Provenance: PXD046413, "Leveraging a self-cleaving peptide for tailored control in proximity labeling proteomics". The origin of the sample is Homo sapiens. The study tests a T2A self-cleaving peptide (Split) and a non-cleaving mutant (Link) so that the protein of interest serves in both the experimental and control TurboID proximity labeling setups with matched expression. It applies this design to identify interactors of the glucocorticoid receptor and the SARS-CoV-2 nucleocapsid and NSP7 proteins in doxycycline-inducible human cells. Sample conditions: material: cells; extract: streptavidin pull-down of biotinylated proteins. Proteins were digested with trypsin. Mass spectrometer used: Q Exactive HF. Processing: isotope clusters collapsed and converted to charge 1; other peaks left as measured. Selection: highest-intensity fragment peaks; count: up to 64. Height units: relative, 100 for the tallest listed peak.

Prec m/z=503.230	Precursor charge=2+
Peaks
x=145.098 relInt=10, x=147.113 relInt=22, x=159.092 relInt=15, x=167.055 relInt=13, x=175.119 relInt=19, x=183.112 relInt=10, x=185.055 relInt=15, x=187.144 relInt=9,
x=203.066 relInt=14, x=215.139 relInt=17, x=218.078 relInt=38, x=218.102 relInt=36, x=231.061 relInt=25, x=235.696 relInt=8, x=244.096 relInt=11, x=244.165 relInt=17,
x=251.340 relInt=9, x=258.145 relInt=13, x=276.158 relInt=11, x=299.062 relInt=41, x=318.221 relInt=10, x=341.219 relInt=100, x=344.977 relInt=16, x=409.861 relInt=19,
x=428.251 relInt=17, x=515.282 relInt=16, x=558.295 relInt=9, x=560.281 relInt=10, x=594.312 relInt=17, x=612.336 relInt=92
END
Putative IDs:
  DDYPSSPPK (secure, 99%)
PTMs: none; Elemental formula: C44H64N10O17; Backbone bonds with an ion: 7 of 8; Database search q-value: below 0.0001; From protein: SUMO-conjugating enzyme UBC9 (UBE2I, P63279)
Fragment annotation:
m/z 147.113: y1 +K
m/z 244.165: y2 +P
m/z 341.219: y3 +P
m/z 428.251: y4 +S
m/z 515.282: y5 +S
m/z 258.145: y5^2
m/z 612.336: y6 +P
m/z 231.061: b2 +DD
m/z 203.066: a2